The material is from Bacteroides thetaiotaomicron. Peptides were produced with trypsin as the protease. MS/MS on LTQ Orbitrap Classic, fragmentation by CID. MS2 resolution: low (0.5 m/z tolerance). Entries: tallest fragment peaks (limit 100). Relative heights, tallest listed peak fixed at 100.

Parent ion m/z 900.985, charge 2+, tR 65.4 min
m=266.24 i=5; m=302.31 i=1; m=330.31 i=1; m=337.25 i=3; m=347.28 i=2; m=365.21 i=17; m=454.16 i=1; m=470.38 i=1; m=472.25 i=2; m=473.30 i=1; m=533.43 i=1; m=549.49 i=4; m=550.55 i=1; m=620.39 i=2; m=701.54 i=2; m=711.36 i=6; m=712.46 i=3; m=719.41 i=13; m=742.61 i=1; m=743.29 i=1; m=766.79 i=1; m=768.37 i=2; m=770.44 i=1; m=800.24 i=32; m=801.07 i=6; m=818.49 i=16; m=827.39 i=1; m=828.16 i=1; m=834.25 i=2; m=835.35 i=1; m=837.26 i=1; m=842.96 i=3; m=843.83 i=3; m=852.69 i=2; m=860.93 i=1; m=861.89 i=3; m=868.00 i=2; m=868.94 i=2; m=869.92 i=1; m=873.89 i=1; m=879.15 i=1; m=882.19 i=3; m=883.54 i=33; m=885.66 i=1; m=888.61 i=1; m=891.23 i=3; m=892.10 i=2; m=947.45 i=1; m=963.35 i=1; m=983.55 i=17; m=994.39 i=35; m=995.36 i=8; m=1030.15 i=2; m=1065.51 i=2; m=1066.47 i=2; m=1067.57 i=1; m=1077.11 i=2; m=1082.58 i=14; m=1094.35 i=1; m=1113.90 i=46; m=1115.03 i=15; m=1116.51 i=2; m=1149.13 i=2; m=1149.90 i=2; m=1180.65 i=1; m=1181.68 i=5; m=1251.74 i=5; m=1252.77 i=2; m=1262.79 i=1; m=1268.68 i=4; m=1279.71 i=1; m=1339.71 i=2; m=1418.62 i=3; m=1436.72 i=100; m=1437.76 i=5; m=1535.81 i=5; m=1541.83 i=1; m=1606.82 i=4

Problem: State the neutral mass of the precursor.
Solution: 1799.955 Da [(m/z − 1.00728) × 2].

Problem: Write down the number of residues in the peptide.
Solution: Length: 18 residues.

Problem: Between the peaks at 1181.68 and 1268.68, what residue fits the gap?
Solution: The gap is 87.00, which matches serine (S), residue mass 87.03.

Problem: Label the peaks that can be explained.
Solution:
266.24: b3
337.25: a4
365.21: b4
620.39: b7
701.54: b8-H2O
719.41: b8
768.37: y15²⁺
818.49: b9
983.55: y9
1082.58: y10
1181.68: y11
1251.74: y12-NH3
1252.77: y12-NH3+i
1268.68: y12
1436.72: y14
1437.76: y14+i
1535.81: y15
1541.83: b16
1606.82: y16

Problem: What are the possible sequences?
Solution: GHAVPASVVPSFAASYLK - very strong, 99%